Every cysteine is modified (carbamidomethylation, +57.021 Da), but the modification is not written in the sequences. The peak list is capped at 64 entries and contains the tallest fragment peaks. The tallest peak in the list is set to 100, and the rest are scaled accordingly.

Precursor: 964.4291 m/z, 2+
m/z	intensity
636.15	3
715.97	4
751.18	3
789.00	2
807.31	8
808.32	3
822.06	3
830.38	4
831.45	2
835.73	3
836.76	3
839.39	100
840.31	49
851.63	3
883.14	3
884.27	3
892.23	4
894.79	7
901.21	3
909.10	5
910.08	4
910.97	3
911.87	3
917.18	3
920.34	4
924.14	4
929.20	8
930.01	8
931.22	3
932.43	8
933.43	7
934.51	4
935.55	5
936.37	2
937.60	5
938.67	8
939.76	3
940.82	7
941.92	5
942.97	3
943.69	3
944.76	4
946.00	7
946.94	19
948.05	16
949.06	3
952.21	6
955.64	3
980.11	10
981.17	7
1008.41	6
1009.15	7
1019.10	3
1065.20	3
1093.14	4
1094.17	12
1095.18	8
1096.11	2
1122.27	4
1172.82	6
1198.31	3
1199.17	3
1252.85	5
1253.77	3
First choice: YSPN(deam)GEWIASADASGM(ox)VR
Estimated confidence: 40%
Competing matches: -
Measured neutral mass: 1926.844 Da
Annotated peaks: {"636.15": "y6", "751.18": "y7", "822.06": "y8", "909.10": "y9", "980.11": "y10", "839.39": "y16^2", "1019.10": "b9", "807.31": "a7", "910.08": "y9 M+1", "981.17": "y10 M+1"}

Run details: Peptides were produced with trypsin as the protease. Precursor fragmentation: CID. Fragment masses are of low resolution, good to about 0.5 m/z.